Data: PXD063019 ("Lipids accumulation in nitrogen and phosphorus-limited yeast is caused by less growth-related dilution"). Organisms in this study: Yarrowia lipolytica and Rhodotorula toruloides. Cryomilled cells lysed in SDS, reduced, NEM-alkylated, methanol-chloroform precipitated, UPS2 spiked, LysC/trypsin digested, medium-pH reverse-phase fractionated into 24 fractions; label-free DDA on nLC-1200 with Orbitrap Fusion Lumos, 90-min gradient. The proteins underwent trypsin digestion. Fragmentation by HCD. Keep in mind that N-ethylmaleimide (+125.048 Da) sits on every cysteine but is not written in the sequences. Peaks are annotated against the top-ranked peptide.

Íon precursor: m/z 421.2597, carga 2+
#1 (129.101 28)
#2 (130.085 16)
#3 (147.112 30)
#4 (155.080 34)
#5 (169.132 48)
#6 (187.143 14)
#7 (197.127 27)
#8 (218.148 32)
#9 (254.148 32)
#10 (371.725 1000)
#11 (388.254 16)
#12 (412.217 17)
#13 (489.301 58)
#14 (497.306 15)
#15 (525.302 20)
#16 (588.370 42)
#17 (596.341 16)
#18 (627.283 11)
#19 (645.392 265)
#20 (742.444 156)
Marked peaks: 147.112 (y1 +K), 218.148 (y2 +A), 388.254 (y4 +GI), 489.301 (y5 +T), 588.370 (y6 +V), 645.392 (y7 +G), 742.444 (y8 +P), 371.725 (y8++), 197.127 (b2 +VP), 254.148 (b3 +G), 129.101 (y1-H2O), 130.085 (y1-NH3), 169.132 (a2), 155.080 (int PG), 412.217 (int PGVTG), 525.302 (int PGVTGI)
Possible identities:
1) VPGVTGIAK, probability 0.99
Mods: none; Elemental formula: C38H68N10O11; Matched intensity: 97%; Cleavages seen: 7 of 8; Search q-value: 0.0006